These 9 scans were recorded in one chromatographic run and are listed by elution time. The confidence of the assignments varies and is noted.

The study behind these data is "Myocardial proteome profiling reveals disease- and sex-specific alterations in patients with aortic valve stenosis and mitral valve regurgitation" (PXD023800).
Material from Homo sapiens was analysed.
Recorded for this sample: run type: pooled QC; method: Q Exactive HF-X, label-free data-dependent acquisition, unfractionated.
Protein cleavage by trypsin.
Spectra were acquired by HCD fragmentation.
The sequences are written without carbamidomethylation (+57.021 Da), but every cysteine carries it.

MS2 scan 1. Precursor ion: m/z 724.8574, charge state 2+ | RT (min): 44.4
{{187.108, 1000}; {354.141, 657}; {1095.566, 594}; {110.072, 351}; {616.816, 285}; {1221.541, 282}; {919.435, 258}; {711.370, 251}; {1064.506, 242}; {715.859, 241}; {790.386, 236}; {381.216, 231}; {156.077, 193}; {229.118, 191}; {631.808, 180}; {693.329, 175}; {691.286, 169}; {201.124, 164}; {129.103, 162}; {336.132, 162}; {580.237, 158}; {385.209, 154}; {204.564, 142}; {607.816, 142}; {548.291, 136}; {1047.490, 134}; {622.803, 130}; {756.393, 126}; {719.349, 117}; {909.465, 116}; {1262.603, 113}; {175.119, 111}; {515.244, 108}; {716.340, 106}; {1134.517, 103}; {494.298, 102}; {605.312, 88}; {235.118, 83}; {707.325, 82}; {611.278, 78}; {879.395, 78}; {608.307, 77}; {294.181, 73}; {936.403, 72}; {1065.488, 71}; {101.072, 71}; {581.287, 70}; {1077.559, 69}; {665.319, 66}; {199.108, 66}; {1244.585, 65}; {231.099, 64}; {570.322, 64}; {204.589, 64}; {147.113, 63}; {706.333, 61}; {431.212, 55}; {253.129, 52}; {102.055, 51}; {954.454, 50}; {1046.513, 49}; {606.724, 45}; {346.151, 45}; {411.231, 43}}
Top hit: TDHPEIGEGKPTPA
Probability correct: 0.99
Bonds covered: 9 of 13 | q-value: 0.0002 | Species: Homo sapiens
Explained peaks:
{{187.108, 1000} = y2+; {354.141, 657} = b3+; {1095.566, 594} = y11+; {110.072, 351} = immonium H; {616.816, 285} = y12++; {1221.541, 282} = ?; {919.435, 258} = ?; {711.370, 251} = ?; {1064.506, 242} = b10+; {715.859, 241} = parent-H2O++; {790.386, 236} = ?; {381.216, 231} = ?; {156.077, 193} = ?; {229.118, 191} = ?; {631.808, 180} = b12++; {693.329, 175} = b6+; {691.286, 169} = ?; {201.124, 164} = ?; {129.103, 162} = ?; {336.132, 162} = b3-H2O+; {580.237, 158} = b5+; {385.209, 154} = y4+; {204.564, 142} = ?; {607.816, 142} = y12-H2O++; {548.291, 136} = y11++; {1047.490, 134} = b10-NH3+; {622.803, 130} = b12-H2O++; {756.393, 126} = y8+; {719.349, 117} = ?; {909.465, 116} = ?; {1262.603, 113} = b12+; {175.119, 111} = ?; {515.244, 108} = ?; {716.340, 106} = parent-NH3++; {1134.517, 103} = ?; {494.298, 102} = ?; {605.312, 88} = ?; {235.118, 83} = int HP; {707.325, 82} = ?; {611.278, 78} = ?; {879.395, 78} = b8+; {608.307, 77} = y12-NH3++; {294.181, 73} = ?; {936.403, 72} = b9+; {1065.488, 71} = ?; {101.072, 71} = ?; {581.287, 70} = b11++; {1077.559, 69} = y11-H2O+; {665.319, 66} = y13-H2O++; {199.108, 66} = int PT; {1244.585, 65} = b12-H2O+; {231.099, 64} = ?; {570.322, 64} = y6+; {204.589, 64} = ?; {147.113, 63} = ?; {706.333, 61} = ?; {431.212, 55} = ?; {253.129, 52} = ?; {102.055, 51} = immonium E; {954.454, 50} = ?; {1046.513, 49} = ?; {606.724, 45} = ?; {346.151, 45} = ?; {411.231, 43} = ?}

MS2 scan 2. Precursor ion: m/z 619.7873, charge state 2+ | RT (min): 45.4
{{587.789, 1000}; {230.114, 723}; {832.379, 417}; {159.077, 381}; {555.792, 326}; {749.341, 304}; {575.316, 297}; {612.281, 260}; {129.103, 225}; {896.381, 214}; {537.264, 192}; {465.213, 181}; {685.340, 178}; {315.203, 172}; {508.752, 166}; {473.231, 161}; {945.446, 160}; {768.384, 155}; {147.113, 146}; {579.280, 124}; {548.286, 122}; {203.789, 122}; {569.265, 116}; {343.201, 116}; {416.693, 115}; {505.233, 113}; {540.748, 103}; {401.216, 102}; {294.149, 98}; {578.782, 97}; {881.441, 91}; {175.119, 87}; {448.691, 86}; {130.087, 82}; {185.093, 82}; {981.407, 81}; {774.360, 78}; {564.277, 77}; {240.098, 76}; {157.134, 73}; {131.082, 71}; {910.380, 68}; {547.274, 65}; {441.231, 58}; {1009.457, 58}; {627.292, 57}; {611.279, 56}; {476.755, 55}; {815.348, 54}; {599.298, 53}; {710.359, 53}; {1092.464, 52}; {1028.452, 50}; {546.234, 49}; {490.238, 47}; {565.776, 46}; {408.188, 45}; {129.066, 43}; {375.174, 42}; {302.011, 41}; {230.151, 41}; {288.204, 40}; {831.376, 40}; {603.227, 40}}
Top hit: TGAIM(+15.99)HYGNMK
Probability correct: 0.90
Other candidates: TGAIMHYGNM(+15.99)K (0.10)
Too few site-determining ions to place the modification firmly.
Bonds covered: 7 of 10 | Species: Homo sapiens
Explained peaks for the first candidate:
{{587.789, 1000} = parent-CH4SO++; {230.114, 723} = b3+; {832.379, 417} = y7-CH4SO+; {159.077, 381} = b2+; {555.792, 326} = ?; {749.341, 304} = y6+; {575.316, 297} = ?; {612.281, 260} = y5+; {129.103, 225} = y1-H2O+; {896.381, 214} = y7+; {537.264, 192} = y10-CH4SO++; {465.213, 181} = ?; {685.340, 178} = ?; {315.203, 172} = a4+; {508.752, 166} = y9-CH4SO++; {473.231, 161} = ?; {945.446, 160} = ?; {768.384, 155} = ?; {147.113, 146} = y1+; {579.280, 124} = ?; {548.286, 122} = ?; {203.789, 122} = ?; {569.265, 116} = y10++; {343.201, 116} = b4+; {416.693, 115} = y7-CH4SO++; {505.233, 113} = y8++; {540.748, 103} = y9++; {401.216, 102} = ?; {294.149, 98} = ?; {578.782, 97} = ?; {881.441, 91} = ?; {175.119, 87} = ?; {448.691, 86} = y7++; {130.087, 82} = y1-NH3+; {185.093, 82} = ?; {981.407, 81} = ?; {774.360, 78} = ?; {564.277, 77} = ?; {240.098, 76} = ?; {157.134, 73} = ?; {131.082, 71} = a2+; {910.380, 68} = ?; {547.274, 65} = ?; {441.231, 58} = ?; {1009.457, 58} = y8+; {627.292, 57} = b6+; {611.279, 56} = parent-NH3++; {476.755, 55} = ?; {815.348, 54} = ?; {599.298, 53} = a6+; {710.359, 53} = ?; {1092.464, 52} = b10+; {1028.452, 50} = ?; {546.234, 49} = ?; {490.238, 47} = b5+; {565.776, 46} = ?; {408.188, 45} = ?; {129.066, 43} = ?; {375.174, 42} = y6++; {302.011, 41} = ?; {230.151, 41} = ?; {288.204, 40} = ?; {831.376, 40} = ?; {603.227, 40} = ?}

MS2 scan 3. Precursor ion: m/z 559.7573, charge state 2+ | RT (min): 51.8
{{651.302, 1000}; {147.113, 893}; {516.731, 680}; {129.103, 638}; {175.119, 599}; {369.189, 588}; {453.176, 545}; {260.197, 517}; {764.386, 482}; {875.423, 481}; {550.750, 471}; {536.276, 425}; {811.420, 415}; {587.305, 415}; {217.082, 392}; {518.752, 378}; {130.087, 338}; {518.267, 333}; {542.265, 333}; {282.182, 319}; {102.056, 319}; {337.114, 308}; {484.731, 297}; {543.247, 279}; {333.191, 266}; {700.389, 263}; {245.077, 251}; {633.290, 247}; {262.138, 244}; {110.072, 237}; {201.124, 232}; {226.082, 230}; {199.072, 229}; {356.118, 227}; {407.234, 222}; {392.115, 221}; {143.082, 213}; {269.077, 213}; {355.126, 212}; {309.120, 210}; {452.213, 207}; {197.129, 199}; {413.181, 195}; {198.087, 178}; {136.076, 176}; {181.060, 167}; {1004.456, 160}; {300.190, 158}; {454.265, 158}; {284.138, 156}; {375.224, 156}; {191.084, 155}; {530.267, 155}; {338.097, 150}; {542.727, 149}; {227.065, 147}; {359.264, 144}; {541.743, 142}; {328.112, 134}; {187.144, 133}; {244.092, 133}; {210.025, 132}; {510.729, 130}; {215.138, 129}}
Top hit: NEE(-18.01)IDEM(+15.99)IK
Probability correct: 0.90
Bonds covered: 8 of 8 | Species: Homo sapiens
Explained peaks:
{{651.302, 1000} = y5+; {147.113, 893} = y1+; {516.731, 680} = ?; {129.103, 638} = y1-H2O+; {175.119, 599} = ?; {369.189, 588} = ?; {453.176, 545} = ?; {260.197, 517} = y2+; {764.386, 482} = y6+; {875.423, 481} = y7+; {550.750, 471} = parent-H2O++; {536.276, 425} = y4+; {811.420, 415} = y7-CH4SO+; {587.305, 415} = y5-CH4SO+; {217.082, 392} = ?; {518.752, 378} = ?; {130.087, 338} = y1-NH3+; {518.267, 333} = y4-H2O+; {542.265, 333} = ?; {282.182, 319} = ?; {102.056, 319} = immonium E; {337.114, 308} = b3-H2O+; {484.731, 297} = ?; {543.247, 279} = ?; {333.191, 266} = ?; {700.389, 263} = y6-CH4SO+; {245.077, 251} = ?; {633.290, 247} = y5-H2O+; {262.138, 244} = ?; {110.072, 237} = ?; {201.124, 232} = ?; {226.082, 230} = b2-H2O+; {199.072, 229} = ?; {356.118, 227} = ?; {407.234, 222} = y3+; {392.115, 221} = int DEM(+15.99); {143.082, 213} = ?; {269.077, 213} = ?; {355.126, 212} = b3+; {309.120, 210} = ?; {452.213, 207} = ?; {197.129, 199} = ?; {413.181, 195} = ?; {198.087, 178} = ?; {136.076, 176} = ?; {181.060, 167} = ?; {1004.456, 160} = y8+; {300.190, 158} = ?; {454.265, 158} = ?; {284.138, 156} = ?; {375.224, 156} = ?; {191.084, 155} = ?; {530.267, 155} = ?; {338.097, 150} = b3-NH3+; {542.727, 149} = ?; {227.065, 147} = b2-NH3+; {359.264, 144} = ?; {541.743, 142} = ?; {328.112, 134} = ?; {187.144, 133} = ?; {244.092, 133} = b2+; {210.025, 132} = ?; {510.729, 130} = ?; {215.138, 129} = ?}

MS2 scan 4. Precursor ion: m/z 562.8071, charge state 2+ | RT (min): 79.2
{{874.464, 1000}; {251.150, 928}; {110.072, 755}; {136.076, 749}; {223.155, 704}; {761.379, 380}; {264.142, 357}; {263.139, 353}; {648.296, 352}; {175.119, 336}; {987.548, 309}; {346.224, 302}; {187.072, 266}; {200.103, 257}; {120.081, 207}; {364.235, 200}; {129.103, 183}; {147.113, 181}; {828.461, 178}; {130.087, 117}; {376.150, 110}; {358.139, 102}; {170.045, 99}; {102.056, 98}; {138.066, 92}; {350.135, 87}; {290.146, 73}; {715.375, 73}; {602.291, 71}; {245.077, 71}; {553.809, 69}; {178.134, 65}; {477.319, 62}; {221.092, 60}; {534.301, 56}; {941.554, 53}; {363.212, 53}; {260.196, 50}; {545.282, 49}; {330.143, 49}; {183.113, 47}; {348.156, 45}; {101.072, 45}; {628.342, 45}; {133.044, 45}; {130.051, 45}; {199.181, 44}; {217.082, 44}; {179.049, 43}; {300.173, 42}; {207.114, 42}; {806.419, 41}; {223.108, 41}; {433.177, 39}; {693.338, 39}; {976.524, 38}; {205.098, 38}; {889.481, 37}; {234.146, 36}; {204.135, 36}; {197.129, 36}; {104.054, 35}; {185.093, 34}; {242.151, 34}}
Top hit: HLLIGVS(+27.99)SDR
Probability correct: 0.45
Other candidates: HLLIGVSS(+27.99)DR (0.45); other (0.10)
Too few site-determining ions to place the modification firmly.
Species: Homo sapiens
Explained peaks for the first candidate:
{{874.464, 1000} = y8+; {251.150, 928} = b2+; {110.072, 755} = immonium H; {136.076, 749} = ?; {223.155, 704} = a2+; {761.379, 380} = y7+; {264.142, 357} = ?; {263.139, 353} = ?; {648.296, 352} = y6+; {175.119, 336} = y1+; {987.548, 309} = y9+; {346.224, 302} = b3-H2O+; {187.072, 266} = ?; {200.103, 257} = ?; {120.081, 207} = ?; {364.235, 200} = b3+; {129.103, 183} = ?; {147.113, 181} = ?; {828.461, 178} = ?; {130.087, 117} = ?; {376.150, 110} = ?; {358.139, 102} = ?; {170.045, 99} = ?; {102.056, 98} = ?; {138.066, 92} = ?; {350.135, 87} = ?; {290.146, 73} = y2+; {715.375, 73} = ?; {602.291, 71} = ?; {245.077, 71} = ?; {553.809, 69} = ?; {178.134, 65} = ?; {477.319, 62} = b4+; {221.092, 60} = ?; {534.301, 56} = ?; {941.554, 53} = ?; {363.212, 53} = ?; {260.196, 50} = ?; {545.282, 49} = ?; {330.143, 49} = ?; {183.113, 47} = ?; {348.156, 45} = ?; {101.072, 45} = ?; {628.342, 45} = ?; {133.044, 45} = ?; {130.051, 45} = ?; {199.181, 44} = ?; {217.082, 44} = ?; {179.049, 43} = ?; {300.173, 42} = ?; {207.114, 42} = ?; {806.419, 41} = ?; {223.108, 41} = ?; {433.177, 39} = ?; {693.338, 39} = ?; {976.524, 38} = ?; {205.098, 38} = ?; {889.481, 37} = ?; {234.146, 36} = ?; {204.135, 36} = ?; {197.129, 36} = ?; {104.054, 35} = ?; {185.093, 34} = ?; {242.151, 34} = ?}

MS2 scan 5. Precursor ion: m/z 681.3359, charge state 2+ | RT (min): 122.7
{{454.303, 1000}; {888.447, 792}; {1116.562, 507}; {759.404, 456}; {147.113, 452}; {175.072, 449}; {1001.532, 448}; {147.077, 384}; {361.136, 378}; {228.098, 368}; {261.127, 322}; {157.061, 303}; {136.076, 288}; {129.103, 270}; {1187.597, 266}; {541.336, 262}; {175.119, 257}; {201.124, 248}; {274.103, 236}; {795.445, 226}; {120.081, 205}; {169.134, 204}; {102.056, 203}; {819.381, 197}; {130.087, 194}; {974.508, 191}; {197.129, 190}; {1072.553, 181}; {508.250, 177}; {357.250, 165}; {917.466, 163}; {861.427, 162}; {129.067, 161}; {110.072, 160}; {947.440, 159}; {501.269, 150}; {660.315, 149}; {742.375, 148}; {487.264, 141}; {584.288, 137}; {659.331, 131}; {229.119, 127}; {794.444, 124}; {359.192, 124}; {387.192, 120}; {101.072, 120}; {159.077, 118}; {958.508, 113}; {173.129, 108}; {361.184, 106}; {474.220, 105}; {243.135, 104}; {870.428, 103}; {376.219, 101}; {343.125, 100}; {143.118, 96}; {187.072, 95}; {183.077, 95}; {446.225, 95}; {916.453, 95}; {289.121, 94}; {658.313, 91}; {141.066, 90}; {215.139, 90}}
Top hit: SSADLEW(+31.99)SPPLK
Probability correct: 0.90
Bonds covered: 9 of 11 | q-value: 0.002 | Species: Homo sapiens
Explained peaks:
{{454.303, 1000} = y4+; {888.447, 792} = y7+; {1116.562, 507} = y9+; {759.404, 456} = y6+; {147.113, 452} = y1+; {175.072, 449} = b2+; {1001.532, 448} = y8+; {147.077, 384} = a2+; {361.136, 378} = b4+; {228.098, 368} = b3-H2O+; {261.127, 322} = ?; {157.061, 303} = b2-H2O+; {136.076, 288} = ?; {129.103, 270} = y1-H2O+; {1187.597, 266} = y10+; {541.336, 262} = y5+; {175.119, 257} = ?; {201.124, 248} = int DL-CO; {274.103, 236} = int SAD; {795.445, 226} = ?; {120.081, 205} = ?; {169.134, 204} = ?; {102.056, 203} = immonium E; {819.381, 197} = ?; {130.087, 194} = y1-NH3+; {974.508, 191} = ?; {197.129, 190} = ?; {1072.553, 181} = ?; {508.250, 177} = ?; {357.250, 165} = y3+; {917.466, 163} = ?; {861.427, 162} = ?; {129.067, 161} = ?; {110.072, 160} = ?; {947.440, 159} = ?; {501.269, 150} = y8++; {660.315, 149} = ?; {742.375, 148} = y6-NH3+; {487.264, 141} = ?; {584.288, 137} = ?; {659.331, 131} = ?; {229.119, 127} = int DL; {794.444, 124} = ?; {359.192, 124} = ?; {387.192, 120} = ?; {101.072, 120} = ?; {159.077, 118} = int SA; {958.508, 113} = ?; {173.129, 108} = ?; {361.184, 106} = ?; {474.220, 105} = b5+; {243.135, 104} = int LE; {870.428, 103} = ?; {376.219, 101} = ?; {343.125, 100} = b4-H2O+; {143.118, 96} = ?; {187.072, 95} = int AD; {183.077, 95} = ?; {446.225, 95} = a5+; {916.453, 95} = ?; {289.121, 94} = ?; {658.313, 91} = ?; {141.066, 90} = int SA-H2O; {215.139, 90} = int LE-CO}

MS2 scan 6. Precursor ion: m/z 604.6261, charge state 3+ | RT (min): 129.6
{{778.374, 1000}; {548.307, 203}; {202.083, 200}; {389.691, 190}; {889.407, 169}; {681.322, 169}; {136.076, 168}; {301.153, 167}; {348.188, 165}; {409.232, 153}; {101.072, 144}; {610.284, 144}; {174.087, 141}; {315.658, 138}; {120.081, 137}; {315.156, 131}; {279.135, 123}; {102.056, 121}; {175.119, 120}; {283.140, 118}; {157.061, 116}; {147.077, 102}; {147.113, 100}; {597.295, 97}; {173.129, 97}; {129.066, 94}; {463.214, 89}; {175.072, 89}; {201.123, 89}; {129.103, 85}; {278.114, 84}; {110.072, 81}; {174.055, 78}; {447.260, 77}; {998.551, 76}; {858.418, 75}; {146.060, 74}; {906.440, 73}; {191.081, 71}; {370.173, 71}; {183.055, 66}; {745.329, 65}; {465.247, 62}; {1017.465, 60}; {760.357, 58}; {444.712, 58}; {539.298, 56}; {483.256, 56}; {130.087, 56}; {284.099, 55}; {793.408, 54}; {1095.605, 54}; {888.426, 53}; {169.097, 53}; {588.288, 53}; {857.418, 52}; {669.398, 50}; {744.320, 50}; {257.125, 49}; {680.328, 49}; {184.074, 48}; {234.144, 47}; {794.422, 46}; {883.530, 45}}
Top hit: NSVSLSW(+3.99)QQPAFDGGSK
Probability correct: 0.85
Other candidates: other (0.15)
Bonds covered: 11 of 16 | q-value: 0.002 | Species: Homo sapiens
Explained peaks:
{{778.374, 1000} = b7+; {548.307, 203} = ?; {202.083, 200} = b2+; {389.691, 190} = y8++; {889.407, 169} = b8-NH3+; {681.322, 169} = y7+; {136.076, 168} = ?; {301.153, 167} = b3+; {348.188, 165} = y4+; {409.232, 153} = ?; {101.072, 144} = immonium Q; {610.284, 144} = y6+; {174.087, 141} = a2+; {315.658, 138} = ?; {120.081, 137} = immonium F; {315.156, 131} = ?; {279.135, 123} = ?; {102.056, 121} = ?; {175.119, 120} = ?; {283.140, 118} = b3-H2O+; {157.061, 116} = ?; {147.077, 102} = ?; {147.113, 100} = y1+; {597.295, 97} = ?; {173.129, 97} = int SL-CO; {129.066, 94} = ?; {463.214, 89} = y5+; {175.072, 89} = ?; {201.123, 89} = int SL; {129.103, 85} = y1-H2O+; {278.114, 84} = int SW(+3.99); {110.072, 81} = ?; {174.055, 78} = ?; {447.260, 77} = ?; {998.551, 76} = ?; {858.418, 75} = ?; {146.060, 74} = ?; {906.440, 73} = b8+; {191.081, 71} = ?; {370.173, 71} = b4-H2O+; {183.055, 66} = ?; {745.329, 65} = ?; {465.247, 62} = ?; {1017.465, 60} = b9-NH3+; {760.357, 58} = b7-H2O+; {444.712, 58} = y9-H2O++; {539.298, 56} = ?; {483.256, 56} = b5-H2O+; {130.087, 56} = y1-NH3+; {284.099, 55} = ?; {793.408, 54} = ?; {1095.605, 54} = ?; {888.426, 53} = b8-H2O+; {169.097, 53} = int PA; {588.288, 53} = ?; {857.418, 52} = ?; {669.398, 50} = ?; {744.320, 50} = ?; {257.125, 49} = int QQ; {680.328, 49} = ?; {184.074, 48} = b2-H2O+; {234.144, 47} = y2+; {794.422, 46} = ?; {883.530, 45} = ?}

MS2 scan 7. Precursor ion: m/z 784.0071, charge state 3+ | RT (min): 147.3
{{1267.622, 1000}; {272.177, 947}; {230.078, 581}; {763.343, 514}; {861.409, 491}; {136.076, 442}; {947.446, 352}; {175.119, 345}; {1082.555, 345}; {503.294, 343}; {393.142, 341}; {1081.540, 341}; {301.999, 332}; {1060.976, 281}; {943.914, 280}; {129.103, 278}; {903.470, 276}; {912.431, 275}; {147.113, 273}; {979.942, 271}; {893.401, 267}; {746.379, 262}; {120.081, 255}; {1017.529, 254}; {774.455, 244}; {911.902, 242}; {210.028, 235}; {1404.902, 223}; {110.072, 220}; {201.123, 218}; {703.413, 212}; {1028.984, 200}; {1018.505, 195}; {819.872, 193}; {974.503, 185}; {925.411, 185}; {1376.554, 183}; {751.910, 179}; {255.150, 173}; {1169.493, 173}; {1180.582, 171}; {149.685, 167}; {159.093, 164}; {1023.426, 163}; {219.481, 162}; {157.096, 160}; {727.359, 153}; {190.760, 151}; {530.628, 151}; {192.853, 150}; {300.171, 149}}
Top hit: NDYATM(+15.99)LPDSTEIDQDTINR + a sodium ion in place of a proton (+21.982 Da) (site open)
Probability correct: 0.90
Species: Homo sapiens
Explained peaks:
{{1267.622, 1000} = ?; {272.177, 947} = ?; {230.078, 581} = b2+; {763.343, 514} = y13++; {861.409, 491} = y7+; {136.076, 442} = immonium Y; {947.446, 352} = ?; {175.119, 345} = y1+; {1082.555, 345} = ?; {503.294, 343} = y4+; {393.142, 341} = b3+; {1081.540, 341} = ?; {301.999, 332} = ?; {1060.976, 281} = y18++; {943.914, 280} = y16++; {129.103, 278} = ?; {903.470, 276} = ?; {912.431, 275} = ?; {147.113, 273} = ?; {979.942, 271} = ?; {893.401, 267} = y15++; {746.379, 262} = y6+; {120.081, 255} = ?; {1017.529, 254} = ?; {774.455, 244} = ?; {911.902, 242} = ?; {210.028, 235} = ?; {1404.902, 223} = ?; {110.072, 220} = ?; {201.123, 218} = ?; {703.413, 212} = ?; {1028.984, 200} = y18-CH4SO++; {1018.505, 195} = ?; {819.872, 193} = y14++; {974.503, 185} = y8+; {925.411, 185} = ?; {1376.554, 183} = ?; {751.910, 179} = ?; {255.150, 173} = ?; {1169.493, 173} = ?; {1180.582, 171} = ?; {149.685, 167} = ?; {159.093, 164} = ?; {1023.426, 163} = ?; {219.481, 162} = ?; {157.096, 160} = ?; {727.359, 153} = ?; {190.760, 151} = ?; {530.628, 151} = ?; {192.853, 150} = ?; {300.171, 149} = ?}

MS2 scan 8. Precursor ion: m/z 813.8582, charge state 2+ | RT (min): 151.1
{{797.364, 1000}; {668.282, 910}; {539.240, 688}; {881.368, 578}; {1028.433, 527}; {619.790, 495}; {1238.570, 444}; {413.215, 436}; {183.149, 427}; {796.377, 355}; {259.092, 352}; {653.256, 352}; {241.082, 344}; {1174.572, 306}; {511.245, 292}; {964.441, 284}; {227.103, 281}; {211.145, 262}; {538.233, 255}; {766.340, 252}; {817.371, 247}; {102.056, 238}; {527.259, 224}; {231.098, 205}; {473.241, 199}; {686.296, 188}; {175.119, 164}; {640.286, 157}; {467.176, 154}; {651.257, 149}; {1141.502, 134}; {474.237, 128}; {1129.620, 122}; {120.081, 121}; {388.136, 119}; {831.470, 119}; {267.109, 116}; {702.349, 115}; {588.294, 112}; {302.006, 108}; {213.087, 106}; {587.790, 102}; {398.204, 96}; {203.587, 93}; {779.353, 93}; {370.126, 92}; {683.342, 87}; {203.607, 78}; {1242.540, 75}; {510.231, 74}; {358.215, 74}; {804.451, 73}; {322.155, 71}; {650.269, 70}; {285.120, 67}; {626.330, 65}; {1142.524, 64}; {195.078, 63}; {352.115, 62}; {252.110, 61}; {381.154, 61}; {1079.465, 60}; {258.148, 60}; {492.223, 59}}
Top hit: EEEPLFDIDSEM(+15.99)R at M+1
Probability correct: 0.99
Bonds covered: 9 of 12 | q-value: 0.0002 | Species: Homo sapiens
Explained peaks:
{{797.364, 1000} = ?; {668.282, 910} = ?; {539.240, 688} = y4+ isotope; {881.368, 578} = y7+; {1028.433, 527} = y8+; {619.790, 495} = y10++; {1238.570, 444} = y10+; {413.215, 436} = ?; {183.149, 427} = ?; {796.377, 355} = ?; {259.092, 352} = b2+; {653.256, 352} = y5+; {241.082, 344} = b2-H2O+; {1174.572, 306} = y10-CH4SO+; {511.245, 292} = ?; {964.441, 284} = y8-CH4SO+; {227.103, 281} = ?; {211.145, 262} = ?; {538.233, 255} = y4+; {766.340, 252} = y6+; {817.371, 247} = y7-CH4SO+; {102.056, 238} = a1+; {527.259, 224} = ?; {231.098, 205} = a2+; {473.241, 199} = int PLFD; {686.296, 188} = ?; {175.119, 164} = y1+; {640.286, 157} = ?; {467.176, 154} = b4-H2O+; {651.257, 149} = ?; {1141.502, 134} = ?; {474.237, 128} = ?; {1129.620, 122} = ?; {120.081, 121} = immonium F; {388.136, 119} = b3+; {831.470, 119} = ?; {267.109, 116} = ?; {702.349, 115} = ?; {588.294, 112} = y10-CH4SO++ isotope; {302.006, 108} = ?; {213.087, 106} = ?; {587.790, 102} = y10-CH4SO++; {398.204, 96} = ?; {203.587, 93} = ?; {779.353, 93} = ?; {370.126, 92} = b3-H2O+; {683.342, 87} = ?; {203.607, 78} = ?; {1242.540, 75} = ?; {510.231, 74} = ?; {358.215, 74} = int PLF; {804.451, 73} = ?; {322.155, 71} = y2+; {650.269, 70} = ?; {285.120, 67} = ?; {626.330, 65} = ?; {1142.524, 64} = ?; {195.078, 63} = ?; {352.115, 62} = ?; {252.110, 61} = ?; {381.154, 61} = ?; {1079.465, 60} = ?; {258.148, 60} = ?; {492.223, 59} = ?}

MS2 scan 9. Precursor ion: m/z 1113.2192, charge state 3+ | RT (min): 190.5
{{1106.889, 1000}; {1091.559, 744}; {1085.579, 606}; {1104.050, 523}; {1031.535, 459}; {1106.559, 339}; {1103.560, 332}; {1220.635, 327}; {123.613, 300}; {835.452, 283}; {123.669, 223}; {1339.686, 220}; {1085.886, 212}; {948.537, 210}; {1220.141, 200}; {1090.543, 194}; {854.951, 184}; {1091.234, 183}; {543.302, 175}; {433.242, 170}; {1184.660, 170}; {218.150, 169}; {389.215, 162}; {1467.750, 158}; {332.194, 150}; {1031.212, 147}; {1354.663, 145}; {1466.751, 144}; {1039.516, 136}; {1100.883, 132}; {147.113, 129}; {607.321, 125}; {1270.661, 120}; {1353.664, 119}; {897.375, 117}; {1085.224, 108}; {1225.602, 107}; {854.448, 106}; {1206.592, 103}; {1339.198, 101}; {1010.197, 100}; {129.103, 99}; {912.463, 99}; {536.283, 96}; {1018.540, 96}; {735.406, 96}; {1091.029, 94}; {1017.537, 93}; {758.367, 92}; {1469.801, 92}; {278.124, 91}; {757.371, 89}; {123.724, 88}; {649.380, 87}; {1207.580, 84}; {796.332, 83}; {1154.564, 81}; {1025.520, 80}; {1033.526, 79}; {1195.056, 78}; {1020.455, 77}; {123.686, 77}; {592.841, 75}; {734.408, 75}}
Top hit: EDGPM(+15.99)IHTPLVDTVSEEGDIVHLTTSITNAK at M+2
Probability correct: 0.80
Other candidates: EDGP(+15.99)MIHTPLVDTVSEEGDIVHLTTSITNAK at M+2 (0.15)
Too few site-determining ions to place the modification firmly.
Species: Homo sapiens
Explained peaks for the first candidate:
{{1106.889, 1000} = parent-NH3+++; {1091.559, 744} = ?; {1085.579, 606} = ?; {1104.050, 523} = ?; {1031.535, 459} = ?; {1106.559, 339} = parent-H2O+++; {1103.560, 332} = ?; {1220.635, 327} = y23++ isotope; {123.613, 300} = ?; {835.452, 283} = y8+; {123.669, 223} = ?; {1339.686, 220} = ?; {1085.886, 212} = ?; {948.537, 210} = y9+; {1220.141, 200} = y23++; {1090.543, 194} = ?; {854.951, 184} = ?; {1091.234, 183} = ?; {543.302, 175} = y10++; {433.242, 170} = y4+; {1184.660, 170} = y11+; {218.150, 169} = y2+; {389.215, 162} = ?; {1467.750, 158} = ?; {332.194, 150} = y3+; {1031.212, 147} = ?; {1354.663, 145} = ?; {1466.751, 144} = ?; {1039.516, 136} = ?; {1100.883, 132} = ?; {147.113, 129} = y1+; {607.321, 125} = ?; {1270.661, 120} = y24++; {1353.664, 119} = ?; {897.375, 117} = b8+; {1085.224, 108} = ?; {1225.602, 107} = ?; {854.448, 106} = ?; {1206.592, 103} = b11+; {1339.198, 101} = y25++; {1010.197, 100} = ?; {129.103, 99} = y1-H2O+; {912.463, 99} = ?; {536.283, 96} = ?; {1018.540, 96} = ?; {735.406, 96} = y14++; {1091.029, 94} = ?; {1017.537, 93} = ?; {758.367, 92} = ?; {1469.801, 92} = y14+; {278.124, 91} = ?; {757.371, 89} = ?; {123.724, 88} = ?; {649.380, 87} = y12++; {1207.580, 84} = ?; {796.332, 83} = b7+; {1154.564, 81} = ?; {1025.520, 80} = ?; {1033.526, 79} = ?; {1195.056, 78} = ?; {1020.455, 77} = ?; {123.686, 77} = ?; {592.841, 75} = y11++; {734.408, 75} = y7+}